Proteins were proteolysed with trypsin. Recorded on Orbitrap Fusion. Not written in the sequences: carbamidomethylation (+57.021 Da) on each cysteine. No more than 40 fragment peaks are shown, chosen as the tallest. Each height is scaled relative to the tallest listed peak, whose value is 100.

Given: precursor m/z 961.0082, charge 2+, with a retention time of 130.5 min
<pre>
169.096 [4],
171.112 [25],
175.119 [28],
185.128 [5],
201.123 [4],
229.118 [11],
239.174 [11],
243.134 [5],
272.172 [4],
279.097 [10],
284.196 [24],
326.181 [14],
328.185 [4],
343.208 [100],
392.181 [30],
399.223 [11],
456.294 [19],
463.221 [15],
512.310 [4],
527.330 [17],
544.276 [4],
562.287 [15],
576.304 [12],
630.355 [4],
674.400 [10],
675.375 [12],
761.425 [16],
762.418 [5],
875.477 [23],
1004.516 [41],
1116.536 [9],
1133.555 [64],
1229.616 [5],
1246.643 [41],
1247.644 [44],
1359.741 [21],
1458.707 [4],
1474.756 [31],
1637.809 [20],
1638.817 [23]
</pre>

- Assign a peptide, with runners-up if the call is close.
  - VAIYDLLEENSFALPAR, probability 99%

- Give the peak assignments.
  y1 175.119
y3 343.208
y4 456.294
y5 527.330
y6 674.400
y7 761.425
y8 875.477
y9 1004.516
y10 1133.555
y11 1246.643
y12 1359.741
y13 1474.756
y14 1637.809
b2 171.112
b3 284.196
b5 562.287
b6 675.375
y3-NH3 326.181
y10-NH3 1116.536
b5-H2O 544.276
b11-H2O 1229.616
internal PA 169.096
internal AI 185.128
internal DL-CO 201.123
internal DL 229.118
internal LE 243.134
internal YD 279.097
internal IYD 392.181
internal AIYD 463.221
y11 M+1 1247.644
y14 M+1 1638.817

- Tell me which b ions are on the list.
  b2, b3, b5 and b6.

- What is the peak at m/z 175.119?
  At m/z 175.119: y1, corresponding to the last residue (R), charge 1+.